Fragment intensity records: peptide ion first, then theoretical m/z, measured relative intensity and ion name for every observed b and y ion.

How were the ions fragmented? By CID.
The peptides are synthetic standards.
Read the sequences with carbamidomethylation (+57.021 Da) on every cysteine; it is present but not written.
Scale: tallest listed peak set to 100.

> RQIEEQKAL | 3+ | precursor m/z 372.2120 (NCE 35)
492.267: 100 <b8 2+>
588.335: 55 <y5>
398.251: 54 <b3>
264.150: 43 <b4 2+>
132.102: 42 <y1>
459.293: 30 <y4>
328.672: 30 <b5 2+>
456.749: 23 <b7 2+>
285.167: 19 <b2>
527.294: 18 <b4>
294.671: 11 <y5 2+>
331.234: 11 <y3>
359.193: 11 <y6 2+>
203.139: 8 <y2>
392.701: 7 <b6 2+>
717.378: 7 <y6>
415.735: 6 <y7 2+>
230.150: 3 <y4 2+>
656.336: 3 <b5>
199.629: 3 <b3 2+>
784.395: 2 <b6>
143.087: 1 <b2 2+>
166.121: 1 <y3 2+>

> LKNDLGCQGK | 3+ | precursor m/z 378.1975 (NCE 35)
493.740: 100 <b9 2+>
292.674: 92 <b5 2+>
549.245: 52 <y5>
510.251: 47 <y9 2+>
147.113: 43 <y1>
446.203: 39 <y8 2+>
471.256: 34 <b4>
356.229: 28 <b3>
492.223: 25 <y4>
275.126: 22 <y5 2+>
641.362: 20 <b6>
584.340: 19 <b5>
321.184: 17 <b6 2+>
242.186: 14 <b2>
332.193: 13 <y3>
331.668: 12 <y6 2+>
465.229: 12 <b8 2+>
246.615: 12 <y4 2+>
236.132: 8 <b4 2+>
204.134: 5 <y2>
662.329: 1 <y6>
178.618: 1 <b3 2+>
777.356: 1 <y7>
121.597: 1 <b2 2+>
891.399: 1 <y8>
801.392: 1 <b7>

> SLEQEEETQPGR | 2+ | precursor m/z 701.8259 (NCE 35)
329.193: 100 <y3>
1074.459: 79 <b9>
946.400: 19 <b8>
457.252: 18 <y4>
330.166: 17 <b3>
558.299: 17 <y5>
601.768: 13 <y10 2+>
816.385: 13 <y7>
845.352: 11 <b7>
687.342: 10 <y6>
945.427: 10 <y8>
458.225: 7 <b4>
587.267: 7 <b5>
1073.486: 7 <y9>
716.310: 4 <b6>
537.247: 3 <y9 2+>
658.310: 2 <y11 2+>
1202.528: 2 <y10>
1228.533: 2 <b11>
1171.511: 1 <b10>
232.140: 1 <y2>
201.123: 1 <b2>
344.175: 1 <y6 2+>
473.217: 1 <y8 2+>

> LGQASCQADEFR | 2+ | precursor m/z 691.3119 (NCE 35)
1012.415: 100 <y8>
1083.452: 72 <y9>
637.294: 63 <y5>
566.257: 54 <y4>
925.383: 48 <y7>
606.259: 46 <y10 2+>
634.770: 40 <y11 2+>
451.230: 39 <y3>
765.353: 39 <y6>
931.394: 31 <b9>
322.187: 27 <y2>
299.171: 25 <b3>
617.271: 25 <b6>
816.367: 19 <b8>
457.241: 16 <b5>
1060.436: 15 <b10>
370.208: 13 <b4>
1207.505: 13 <b11>
506.711: 11 <y8 2+>
745.330: 8 <b7>
542.230: 8 <y9 2+>
463.195: 5 <y7 2+>
383.180: 5 <y6 2+>
1211.511: 2 <y10>

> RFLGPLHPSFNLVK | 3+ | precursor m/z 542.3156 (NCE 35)
804.461: 100 <y7>
684.419: 74 <b6>
411.243: 72 <b7 2+>
690.383: 53 <b12 2+>
739.917: 33 <b13 2+>
402.734: 28 <y7 2+>
821.478: 25 <b7>
633.841: 14 <b11 2+>
471.264: 12 <y8 2+>
707.409: 8 <y6>
474.282: 6 <b4>
734.919: 4 <y13 2+>
620.377: 3 <y5>
576.819: 2 <b10 2+>
527.806: 2 <y9 2+>
503.285: 2 <b9 2+>
661.385: 2 <y12 2+>
571.335: 2 <b5>
246.181: 1 <y2>
941.520: 1 <y8>
286.171: 1 <b5 2+>
359.265: 1 <y3>
473.308: 1 <y4>
459.769: 1 <b8 2+>
417.261: 1 <b3>
342.713: 1 <b6 2+>
604.843: 1 <y11 2+>
918.531: 1 <b8>
304.177: 1 <b2>
209.134: 1 <b3 2+>
1005.563: 1 <b9>
1054.604: 1 <y9>
1208.679: 1 <y11>
1151.657: 1 <y10>
237.158: 1 <y4 2+>
1266.674: 1 <b11>
180.136: 1 <y3 2+>
1152.631: 1 <b10>

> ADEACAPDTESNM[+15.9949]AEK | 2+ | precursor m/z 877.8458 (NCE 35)
1137.473: 100 <y10>
1208.510: 24 <y11>
618.219: 22 <b6>
695.303: 9 <y6>
1368.541: 9 <y12>
547.182: 7 <b5>
720.292: 6 <y13 2+>
1060.389: 5 <b10>
824.345: 5 <y7>
925.393: 5 <y8>
684.774: 3 <y12 2+>
387.151: 3 <b4>
1608.579: 3 <b15>
608.271: 3 <y5>
316.114: 3 <b3>
347.193: 2 <y3>
1040.420: 2 <y9>
830.299: 2 <b8>
784.814: 2 <y14 2+>
931.346: 2 <b9>
1408.499: 2 <b13>
1147.421: 2 <b11>
1261.464: 1 <b12>
1479.536: 1 <b14>
569.240: 1 <y10 2+>
715.272: 1 <b7>
494.228: 1 <y4>
1439.578: 1 <y13>
604.759: 1 <y11 2+>
276.155: 1 <y2>
842.327: 1 <y15 2+>
463.200: 1 <y8 2+>

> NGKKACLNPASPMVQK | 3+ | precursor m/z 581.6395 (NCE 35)
857.455: 100 <y8>
429.231: 73 <y8 2+>
689.365: 58 <y6>
527.777: 38 <b10 2+>
602.333: 27 <y5>
886.456: 25 <b8>
571.293: 24 <b11 2+>
443.732: 19 <b8 2+>
798.903: 19 <b15 2+>
772.413: 18 <b7>
760.402: 17 <y7>
685.339: 15 <b13 2+>
505.280: 11 <y4>
722.376: 11 <y13 2+>
971.498: 7 <y9>
786.423: 7 <y14 2+>
499.299: 6 <b5>
658.328: 6 <y12 2+>
734.874: 6 <b14 2+>
492.258: 6 <b9 2+>
486.253: 6 <y9 2+>
374.240: 5 <y3>
380.705: 4 <y7 2+>
275.171: 4 <y2>
622.810: 3 <y11 2+>
428.262: 3 <b4>
659.329: 3 <b6>
345.186: 2 <y6 2+>
619.819: 2 <b12 2+>
300.167: 2 <b3>
301.670: 2 <y5 2+>
330.168: 1 <b6 2+>
983.509: 1 <b9>
172.072: 1 <b2>
253.144: 1 <y4 2+>
1468.740: 1 <b14>
250.153: 1 <b5 2+>
1141.578: 1 <b11>

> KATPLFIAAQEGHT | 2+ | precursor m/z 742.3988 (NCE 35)
682.870: 100 <b13 2+>
1183.611: 41 <y11>
713.321: 33 <y7>
642.284: 22 <y6>
826.405: 19 <y8>
771.476: 18 <b7>
973.474: 15 <y9>
1227.673: 11 <b12>
842.513: 11 <b8>
1170.652: 10 <b11>
1355.695: 10 <y13>
658.392: 8 <b6>
1284.658: 7 <y12>
913.551: 7 <b9>
301.187: 7 <b3>
443.188: 7 <y4>
1041.609: 6 <b10>
592.309: 5 <y11 2+>
571.247: 3 <y5>
511.324: 3 <b5>
257.124: 3 <y2>
1086.558: 3 <y10>
614.340: 3 <b12 2+>
314.146: 3 <y3>
678.351: 2 <y13 2+>
585.830: 2 <b11 2+>
543.783: 1 <y10 2+>
457.279: 1 <b9 2+>
521.308: 1 <b10 2+>
487.241: 1 <y9 2+>
398.240: 1 <b4>
1364.732: 1 <b13>
386.242: 1 <b7 2+>
357.164: 1 <y7 2+>

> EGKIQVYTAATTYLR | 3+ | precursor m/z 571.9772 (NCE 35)
653.362: 100 <y5>
552.314: 100 <y4>
451.266: 97 <y3>
531.285: 73 <b10 2+>
724.399: 65 <y6>
495.766: 55 <b9 2+>
460.248: 32 <b8 2+>
795.436: 27 <y7>
896.484: 27 <y8>
770.406: 23 <b14 2+>
409.724: 23 <b7 2+>
632.333: 23 <b12 2+>
288.203: 18 <y2>
818.441: 17 <b7>
655.377: 16 <b6>
713.864: 14 <b13 2+>
530.277: 14 <y9 2+>
327.184: 11 <y5 2+>
448.745: 11 <y8 2+>
398.222: 7 <y7 2+>
175.119: 6 <y1>
990.525: 6 <b9>
919.488: 6 <b8>
700.383: 6 <y12 2+>
581.809: 4 <b11 2+>
556.309: 4 <b5>
362.703: 3 <y6 2+>
428.250: 3 <b4>
1061.563: 3 <b10>
315.166: 3 <b3>
214.629: 2 <b4 2+>
764.430: 2 <y13 2+>
643.841: 2 <y11 2+>
1059.547: 2 <y9>
278.658: 1 <b5 2+>
328.192: 1 <b6 2+>
187.071: 1 <b2>
226.137: 1 <y3 2+>

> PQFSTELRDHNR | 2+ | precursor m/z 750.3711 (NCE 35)
1074.521: 100 <b9>
426.221: 55 <y3>
1325.623: 8 <b11>
810.433: 7 <y6>
959.495: 5 <b8>
663.315: 5 <b11 2+>
541.248: 4 <y4>
690.309: 4 <b6>
637.815: 3 <y10 2+>
1211.580: 3 <b10>
373.187: 3 <b3>
226.119: 3 <b2>
606.294: 2 <b10 2+>
701.845: 2 <y11 2+>
697.349: 1 <y5>
1040.523: 1 <y8>
289.162: 1 <y2>
561.267: 1 <b5>
480.251: 1 <b8 2+>
405.720: 1 <y6 2+>
1127.555: 1 <y9>
939.476: 1 <y7>
803.393: 1 <b7>
564.281: 1 <y9 2+>
1274.624: 1 <y10>
520.765: 1 <y8 2+>
537.764: 1 <b9 2+>
470.241: 1 <y7 2+>
460.219: 1 <b4>
1402.682: 1 <y11>